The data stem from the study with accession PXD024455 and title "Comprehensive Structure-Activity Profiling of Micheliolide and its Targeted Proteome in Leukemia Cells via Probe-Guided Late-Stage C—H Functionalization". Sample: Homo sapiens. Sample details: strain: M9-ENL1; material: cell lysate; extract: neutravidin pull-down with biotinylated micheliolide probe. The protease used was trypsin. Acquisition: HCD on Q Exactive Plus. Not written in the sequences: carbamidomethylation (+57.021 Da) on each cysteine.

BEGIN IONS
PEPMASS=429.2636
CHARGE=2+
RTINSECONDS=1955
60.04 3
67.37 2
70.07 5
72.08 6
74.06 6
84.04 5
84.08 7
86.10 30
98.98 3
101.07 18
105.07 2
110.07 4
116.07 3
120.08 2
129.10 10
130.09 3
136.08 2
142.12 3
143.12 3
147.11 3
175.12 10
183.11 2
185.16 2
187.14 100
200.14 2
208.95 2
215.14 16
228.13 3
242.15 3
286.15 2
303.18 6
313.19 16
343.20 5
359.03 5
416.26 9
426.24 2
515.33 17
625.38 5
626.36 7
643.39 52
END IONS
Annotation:
a_1+: 74.06
immonium Q-NH3: 84.04
immonium L/I: 86.10
immonium Q: 101.07
y_1+: 175.12
a_2+: 187.14
internal IN-CO: 200.14
b_2+: 215.14
internal IN: 228.13
internal LQ: 242.15
y_2-NH3+: 286.15
y_2+: 303.18
y_3+: 416.26
y_5-NH3+: 626.36
y_5+: 643.39
Match: TINLLQR
Chance of being right: 55%
Also possible: TIINLQR (prob. 35%)
More than one sequence is compatible with the scan.